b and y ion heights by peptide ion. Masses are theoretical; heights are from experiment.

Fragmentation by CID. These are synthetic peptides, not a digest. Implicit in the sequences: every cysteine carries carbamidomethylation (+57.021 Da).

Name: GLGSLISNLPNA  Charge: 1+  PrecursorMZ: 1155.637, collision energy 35
1098.615 / 1 y11+
1066.589 / 33 b11+
985.531 / 6 y10+
952.546 / 6 b10+
928.510 / 2 y9+
855.493 / 100 b9+
841.478 / 3 y8+
742.409 / 13 b8+
728.394 / 9 y7+
628.366 / 4 b7+
615.310 / 9 y6+
541.334 / 5 b6+
528.278 / 2 y5+
428.250 / 3 b5+
414.235 / 3 y4+

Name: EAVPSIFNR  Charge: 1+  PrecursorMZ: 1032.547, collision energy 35
903.505 / 100 y8+
858.436 / 1 b8+
832.468 / 7 y7+
744.393 / 2 b7+
733.399 / 25 y6+
636.346 / 2 y5+
597.324 / 3 b6+
549.314 / 5 y4+
484.240 / 1 b5+
436.230 / 4 y3+
397.208 / 1 b4+
300.155 / 1 b3+
289.162 / 1 y2+

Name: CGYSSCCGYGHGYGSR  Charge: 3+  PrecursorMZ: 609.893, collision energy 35
1360.516 / 1 y12+
1346.435 / 1 b12+
1273.484 / 1 y11+
1152.354 / 1 b10+
1113.453 / 1 y10+
1095.333 / 1 b9+
953.422 / 1 y9+
932.270 / 1 b8+
896.401 / 1 y8+
875.248 / 1 b7+
834.320 / 15 y15++
827.279 / 1 b15++
805.809 / 45 y14++
783.763 / 1 b14++
755.253 / 1 b13++
733.338 / 3 y7+
724.278 / 100 y13++
715.217 / 8 b6+
680.761 / 35 y12++
676.316 / 2 y6+
673.721 / 2 b12++
645.210 / 3 b11++
637.245 / 16 y11++
557.230 / 9 y10++
555.187 / 3 b5+
539.257 / 8 y5+
482.236 / 2 y4+
477.215 / 7 y9++
468.155 / 4 b4+
448.704 / 3 y8++
381.123 / 22 b3+
367.172 / 2 y7++
338.662 / 2 y6++
319.172 / 1 y3+
270.132 / 1 y5++
262.151 / 1 y2+
218.059 / 5 b2+
175.119 / 1 y1+

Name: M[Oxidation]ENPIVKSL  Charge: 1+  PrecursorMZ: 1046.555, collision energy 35
915.460 / 39 b8+
899.520 / 1 y8+
828.428 / 9 b7+
770.477 / 24 y7+
700.333 / 100 b6+
656.434 / 29 y6+
601.265 / 31 b5+
559.381 / 1 y5+
488.181 / 5 b4+
446.297 / 6 y4+
391.128 / 16 b3+
347.229 / 5 y3+

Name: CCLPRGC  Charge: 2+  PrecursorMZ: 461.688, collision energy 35
762.339 / 2 y6+
744.328 / 3 b6+
687.307 / 2 b5+
602.308 / 54 y5+
531.205 / 1 b4+
489.224 / 100 y4+
434.153 / 37 b3+
392.171 / 5 y3+
381.673 / 2 y6++
372.668 / 3 b6++
344.157 / 3 b5++
321.069 / 33 b2+
301.658 / 1 y5++
245.116 / 1 y4++
236.070 / 2 y2+
179.048 / 4 y1+

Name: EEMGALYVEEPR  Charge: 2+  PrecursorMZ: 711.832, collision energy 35
1248.545 / 1 b11+
1164.572 / 13 y10+
1151.493 / 15 b10+
1033.531 / 18 y9+
1022.450 / 18 b9+
976.510 / 7 y8+
905.473 / 51 y7+
893.407 / 14 b8+
794.339 / 24 b7+
792.389 / 100 y6+
647.311 / 2 y11++
631.276 / 22 b6+
629.325 / 78 y5+
582.790 / 20 y10++
530.257 / 43 y4+
518.192 / 8 b5+
517.269 / 1 y9++
488.759 / 1 y8++
453.240 / 1 y7++
447.154 / 1 b4+
401.214 / 23 y3+
390.133 / 2 b3+
272.172 / 21 y2+
259.092 / 4 b2+

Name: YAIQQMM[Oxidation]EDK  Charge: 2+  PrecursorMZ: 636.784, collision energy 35
1126.454 / 11 b9+
1109.497 / 7 y9+
1038.459 / 43 y8+
1011.427 / 10 b8+
925.375 / 93 y7+
882.385 / 10 b7+
797.317 / 76 y6+
735.349 / 10 b6+
669.258 / 41 y5+
604.309 / 47 b5+
555.252 / 7 y9++
538.218 / 32 y4+
519.733 / 100 y8++
476.250 / 19 b4+
463.191 / 20 y7++
399.162 / 2 y6++
391.182 / 20 y3+
348.192 / 19 b3+
262.140 / 11 y2+
235.108 / 39 b2+

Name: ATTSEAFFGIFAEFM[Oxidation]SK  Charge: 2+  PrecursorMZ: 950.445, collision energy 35
1753.778 / 3 b16+
1727.799 / 1 y15+
1666.746 / 9 b15+
1626.751 / 2 y14+
1539.719 / 3 y13+
1519.710 / 10 b14+
1410.676 / 30 y12+
1372.642 / 21 b13+
1339.639 / 29 y11+
1243.599 / 22 b12+
1192.571 / 65 y10+
1172.562 / 19 b11+
1045.502 / 88 y9+
1025.494 / 32 b10+
988.481 / 22 y8+
912.410 / 9 b9+
875.397 / 100 y7+
864.403 / 13 y15++
855.388 / 28 b8+
770.363 / 3 y13++
728.328 / 47 y6+
708.320 / 12 b7+
670.323 / 6 y11++
657.291 / 40 y5+
596.789 / 1 y10++
561.251 / 5 b6+
528.249 / 38 y4+
523.255 / 1 y9++
494.744 / 1 y8++
490.214 / 4 b5+
381.180 / 12 y3+
361.172 / 3 b4+
274.140 / 1 b3+